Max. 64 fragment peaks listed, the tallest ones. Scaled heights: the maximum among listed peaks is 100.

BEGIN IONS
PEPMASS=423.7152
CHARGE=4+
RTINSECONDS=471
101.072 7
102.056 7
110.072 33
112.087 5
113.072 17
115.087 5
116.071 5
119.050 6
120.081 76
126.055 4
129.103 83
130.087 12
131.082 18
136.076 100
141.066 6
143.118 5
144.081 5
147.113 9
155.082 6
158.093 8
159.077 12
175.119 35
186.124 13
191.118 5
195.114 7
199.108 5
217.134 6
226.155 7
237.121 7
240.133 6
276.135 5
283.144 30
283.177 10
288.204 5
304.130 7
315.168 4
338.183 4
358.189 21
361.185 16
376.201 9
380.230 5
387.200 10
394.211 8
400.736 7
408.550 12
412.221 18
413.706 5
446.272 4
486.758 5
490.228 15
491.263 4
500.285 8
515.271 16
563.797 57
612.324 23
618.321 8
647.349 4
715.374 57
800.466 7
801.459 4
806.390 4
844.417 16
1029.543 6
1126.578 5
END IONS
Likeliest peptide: GTYFPPGKEPKEGER (confident, 99%)
Modifications: none
Calculated monoisotopic mass: 1690.8315 Da
Source protein: Probable ATP-dependent RNA helicase DDX46 (DDX46, Q7L014)
Position in protein: 970-984
Protein's organism: Homo sapiens
Precursor neutral mass: 1690.832 Da
Order taken from the database: G1-T2, Y3-F4, G13-E14
Peak identities: immonium E = 102.06, immonium R-NH3 = 112.09, immonium F = 120.08, a2 = 131.08, immonium Y = 136.08, b2-H2O = 141.07, int. PG = 155.08, y1-NH3 = 158.09, b2 = 159.08, y1 = 175.12, int. GK = 186.12, int. PP = 195.11, int. PK = 226.16, int. PGK = 283.18, b3-H2O = 304.13, int. GKE = 315.17, y6++ = 358.19, y3 = 361.19, y10+++ = 376.20, int. PPGK = 380.23, y11+++ = 408.55, int. PGKE = 412.22, y7-H2O++ = 413.71, y8++ = 486.76, y4 = 490.23, y9++ = 515.27, y10++ = 563.80, y11++ = 612.32, y5 = 618.32, y6 = 715.37, y7 = 844.42, y9 = 1029.54, y10 = 1126.58

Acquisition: Source species: Homo sapiens. Experimental condition: material: fibroblast cells; treatment: interleukin 1-beta; extract: nuclear protein fraction; method: data-dependent LC-MS/MS, Q Exactive, label-free. Cleavage enzyme: trypsin. Fragmentation was done with HCD.